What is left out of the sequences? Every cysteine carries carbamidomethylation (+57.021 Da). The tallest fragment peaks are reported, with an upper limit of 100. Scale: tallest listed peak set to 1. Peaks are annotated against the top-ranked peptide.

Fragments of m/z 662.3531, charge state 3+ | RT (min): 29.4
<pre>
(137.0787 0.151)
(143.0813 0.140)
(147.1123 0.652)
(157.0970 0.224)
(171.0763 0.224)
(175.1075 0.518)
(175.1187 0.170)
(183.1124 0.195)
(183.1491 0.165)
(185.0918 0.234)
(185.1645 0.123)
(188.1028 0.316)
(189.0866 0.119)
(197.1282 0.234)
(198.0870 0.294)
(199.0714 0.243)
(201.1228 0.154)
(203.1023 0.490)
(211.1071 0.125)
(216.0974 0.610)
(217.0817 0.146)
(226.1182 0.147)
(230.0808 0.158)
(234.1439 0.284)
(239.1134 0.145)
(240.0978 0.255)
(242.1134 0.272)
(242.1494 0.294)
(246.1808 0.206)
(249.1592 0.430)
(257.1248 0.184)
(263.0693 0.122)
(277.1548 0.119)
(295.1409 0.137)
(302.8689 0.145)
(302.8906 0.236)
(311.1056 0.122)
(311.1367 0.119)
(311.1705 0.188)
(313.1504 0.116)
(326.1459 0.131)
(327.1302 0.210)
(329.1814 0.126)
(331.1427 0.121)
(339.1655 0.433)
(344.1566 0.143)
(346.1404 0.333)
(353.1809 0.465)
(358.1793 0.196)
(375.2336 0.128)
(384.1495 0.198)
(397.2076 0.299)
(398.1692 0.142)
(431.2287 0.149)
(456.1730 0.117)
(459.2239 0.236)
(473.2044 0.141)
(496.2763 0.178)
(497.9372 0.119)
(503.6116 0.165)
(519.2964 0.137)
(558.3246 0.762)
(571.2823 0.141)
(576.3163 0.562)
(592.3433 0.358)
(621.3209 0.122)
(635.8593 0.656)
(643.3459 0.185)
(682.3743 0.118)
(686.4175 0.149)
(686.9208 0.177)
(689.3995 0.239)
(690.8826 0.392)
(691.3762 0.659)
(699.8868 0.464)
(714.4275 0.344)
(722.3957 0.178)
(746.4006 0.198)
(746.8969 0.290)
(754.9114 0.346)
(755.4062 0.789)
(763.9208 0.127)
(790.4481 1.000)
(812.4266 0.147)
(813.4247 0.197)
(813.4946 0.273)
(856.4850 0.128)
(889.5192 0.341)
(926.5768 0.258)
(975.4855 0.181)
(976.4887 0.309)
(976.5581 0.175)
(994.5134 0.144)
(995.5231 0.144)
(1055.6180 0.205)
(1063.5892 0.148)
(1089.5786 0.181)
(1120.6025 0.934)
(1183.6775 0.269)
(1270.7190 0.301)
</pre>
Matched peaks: {"755.4062": "y15-17(2+)", "558.3246": "y6", "691.3762": "y14-17(2+)", "635.8593": "y13(2+)", "147.1123": "y1", "216.0974": "int. SGA", "699.8868": "y14(2+)", "690.8826": "y14-18(2+)", "592.3433": "y12(2+)", "754.9114": "y15-18(2+)", "714.4275": "y7", "346.1404": "b3", "1270.7190": "y13", "198.0870": "int. SGA-18", "813.4946": "y8", "1183.6775": "y12", "926.5768": "y9", "459.2239": "b4", "246.1808": "y2", "1055.6180": "y10", "431.2287": "a4", "226.1182": "int. PGA", "344.1566": "int. QQS", "326.1459": "int. QQS-18", "763.9208": "y15(2+)", "313.1504": "int. PGAS"}
Match: [Gln->pyro-Glu]-QAYLQQSGAELVRPGASVK
P(correct): 99%
Not ruled out: -
PTMs: cyclisation to pyroglutamate on the N-terminus
Theoretical neutral mass: 1984.0378 Da
Matched intensity: 36%
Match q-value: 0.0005
Protein's organism: Mus musculus
Neutral mass: 1984.037 Da
Order not shown by the fragments: Q1-Y3, G8-A9, P14-S17

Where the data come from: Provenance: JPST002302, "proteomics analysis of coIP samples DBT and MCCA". Source species: Mus musculus. The sample: treatment: IgG control pull-down. Protease used: trypsin. Fragmentation was carried out by HCD, with Q Exactive as the instrument.